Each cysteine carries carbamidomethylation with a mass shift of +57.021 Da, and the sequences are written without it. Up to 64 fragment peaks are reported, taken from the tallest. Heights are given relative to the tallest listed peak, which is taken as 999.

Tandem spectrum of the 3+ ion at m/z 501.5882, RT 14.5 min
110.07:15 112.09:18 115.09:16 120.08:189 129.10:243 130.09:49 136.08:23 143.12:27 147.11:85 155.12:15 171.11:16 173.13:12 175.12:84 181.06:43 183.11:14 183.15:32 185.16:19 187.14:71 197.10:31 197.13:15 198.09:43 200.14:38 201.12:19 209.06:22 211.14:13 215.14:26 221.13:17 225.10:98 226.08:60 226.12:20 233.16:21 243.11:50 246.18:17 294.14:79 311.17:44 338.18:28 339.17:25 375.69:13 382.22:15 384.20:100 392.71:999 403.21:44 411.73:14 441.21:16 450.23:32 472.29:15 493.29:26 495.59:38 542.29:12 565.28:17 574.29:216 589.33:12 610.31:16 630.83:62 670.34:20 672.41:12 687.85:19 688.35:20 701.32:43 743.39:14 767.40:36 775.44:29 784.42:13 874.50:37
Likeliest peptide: QNIFTDPQRPMR (99%)
Molecular formula: C64H103N21O19S; Calculated monoisotopic mass: 1501.7460 Da; Share of listed intensity explained: 64%; Bond coverage: 7 of 11; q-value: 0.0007; Order not shown by the fragments: F4-T5, P7-R9, P10-M11
Identified fragments: immonium R-17 112.09 | immonium F 120.08 | y1 175.12 | b2-18 225.10 | b2-17 226.08 | int PQ 226.12 | b2 243.11 | b3-18 338.18 | b3-17 339.17 | int PQR 382.22 | y6-17^2 384.20 | y6^2 392.71 | y3 403.21 | y7^2 450.23 | precursor-18^3 495.59 | y4-17 542.29 | y9-18^2 565.28 | y9^2 574.29 | int PQRPM 610.31 | y10^2 630.83 | y5-17 670.34 | y11^2 687.85 | y11^2 iso1 688.35 | b6-18 701.32 | y6-17 767.40 | y6 784.42

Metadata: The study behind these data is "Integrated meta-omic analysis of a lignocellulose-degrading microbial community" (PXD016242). Sample conditions: organism: SEM1b microbial consortium (Ruminiclostridium thermocellum, Coprothermobacter proteolyticus, Methanothermobacter thermautotrophicus and others); material: cells from culture; medium: spruce cellulose medium; time: 18 h. Protein digestion was performed with trypsin. Setup: Q Exactive, HCD.